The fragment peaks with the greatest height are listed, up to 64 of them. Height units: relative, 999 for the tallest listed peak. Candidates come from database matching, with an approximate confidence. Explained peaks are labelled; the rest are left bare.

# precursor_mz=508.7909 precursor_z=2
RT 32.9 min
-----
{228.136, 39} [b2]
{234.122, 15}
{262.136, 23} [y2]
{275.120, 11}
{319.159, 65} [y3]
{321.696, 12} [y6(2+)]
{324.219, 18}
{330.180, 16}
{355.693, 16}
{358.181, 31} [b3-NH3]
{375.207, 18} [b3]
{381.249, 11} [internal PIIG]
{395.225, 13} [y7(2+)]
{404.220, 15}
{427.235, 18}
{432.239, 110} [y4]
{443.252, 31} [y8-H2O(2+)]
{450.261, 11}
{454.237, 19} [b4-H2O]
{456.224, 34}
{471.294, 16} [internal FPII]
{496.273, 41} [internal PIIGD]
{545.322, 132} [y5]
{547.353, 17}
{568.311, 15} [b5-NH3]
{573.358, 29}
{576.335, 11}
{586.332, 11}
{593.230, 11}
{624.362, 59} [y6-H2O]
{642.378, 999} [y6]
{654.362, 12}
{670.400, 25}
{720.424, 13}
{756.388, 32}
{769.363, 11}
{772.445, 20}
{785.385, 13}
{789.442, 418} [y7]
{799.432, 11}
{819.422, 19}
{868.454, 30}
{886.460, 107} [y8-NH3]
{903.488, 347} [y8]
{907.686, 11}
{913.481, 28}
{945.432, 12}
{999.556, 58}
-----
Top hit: LNFPIIGDK, 99%
Monoisotopic mass: 1015.5702 Da
Precursor error: -2.9 ppm
Organism: Periconia digitata
Precursor neutral mass: 1015.567 Da

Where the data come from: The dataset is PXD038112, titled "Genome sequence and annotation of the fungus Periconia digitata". Taxon: Periconia digitata. Conditions of this sample: strain: Y3 (CNCM I-4278); material: mycelium. The enzyme used for digestion was trypsin. Data acquired on timsTOF Pro.